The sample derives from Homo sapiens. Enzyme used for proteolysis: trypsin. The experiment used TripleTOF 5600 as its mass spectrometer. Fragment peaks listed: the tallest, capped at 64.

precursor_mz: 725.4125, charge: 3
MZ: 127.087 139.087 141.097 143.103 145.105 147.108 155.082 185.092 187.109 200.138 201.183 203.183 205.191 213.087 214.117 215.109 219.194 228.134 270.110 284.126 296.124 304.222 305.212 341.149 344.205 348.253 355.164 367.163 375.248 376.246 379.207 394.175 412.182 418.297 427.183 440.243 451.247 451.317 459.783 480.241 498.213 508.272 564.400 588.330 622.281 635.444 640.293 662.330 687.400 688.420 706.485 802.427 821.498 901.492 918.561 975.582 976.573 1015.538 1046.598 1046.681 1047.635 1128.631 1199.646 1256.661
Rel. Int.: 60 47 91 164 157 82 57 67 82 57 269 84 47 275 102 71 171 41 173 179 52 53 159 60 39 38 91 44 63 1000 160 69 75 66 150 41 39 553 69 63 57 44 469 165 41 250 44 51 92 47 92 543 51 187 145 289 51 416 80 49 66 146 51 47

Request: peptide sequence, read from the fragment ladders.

With a charge of 3+, the precursor at m/z 725.4125 amounts to 2173.216 Da as a neutral molecule.

In the y series, reading runs from the C-terminus and begins at water plus a proton (19.018):
y1 451.317: +432.299 = K(+304.21)
y2 564.400: +113.083 = L/I
y3 635.444: +71.044 = A
y4 706.485: +71.041 = A
y5 821.498: +115.013 = D
y6 918.561: +97.063 = P
y7 975.582: +57.021 = G
Mass difference, last y ion to MH+: 1198.64 = an unassigned stretch

For the b series, read from the N-terminus and start from a proton (1.007):
b1 376.246: +375.239 = A with the terminal +304.21
b3 588.330: +212.084 = possibly D + P (order not shown)
b4 687.400: +99.070 = V
b5 802.427: +115.027 = D
b6 901.492: +99.065 = V
b7 1015.538: +114.046 = N
b8 1128.631: +113.093 = L/I

Given the precursor mass, the b ion at 1128.631 and the y ion at 975.582 break bonds that are 71.02 apart: A

From these steps alone: [iTRAQ8plex]-A(212.084 Da)VDVNLAGPDAALK[iTRAQ8plex]. Read L as L or I.

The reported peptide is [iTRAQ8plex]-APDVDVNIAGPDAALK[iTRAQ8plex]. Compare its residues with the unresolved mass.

PD accounts for the 212.084 gap (calc. 212.080).
Its calculated mass is 2173.220 Da, and the precursor gives 2173.216.

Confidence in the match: confident
Peak identities: 376.25 -> b1; 451.32 -> y1; 802.43 -> b5; 564.40 -> y2; 1015.54 -> b7; 975.58 -> y7; 213.09 -> int PD; 635.44 -> y3; 901.49 -> b6; 284.13 -> int PDA; 270.11 -> int GPD; 588.33 -> b3; 305.21 -> intact tag; 427.18 -> int PDVD; 1128.63 -> b8; 918.56 -> y6; 214.12 -> int VN; 706.49 -> y4; 687.40 -> b4; 355.16 -> int PDAA; 1046.60 -> y8; 459.78 -> y6++; 185.09 -> int PD-CO; 127.09 -> int GP-CO; 341.15 -> int AGPD; 200.14 -> int NI-CO; 155.08 -> int GP; 1199.65 -> b9; 821.50 -> y5; 1256.66 -> b10; 640.29 -> int PDVDVN; 228.13 -> int NI; 348.25 -> a1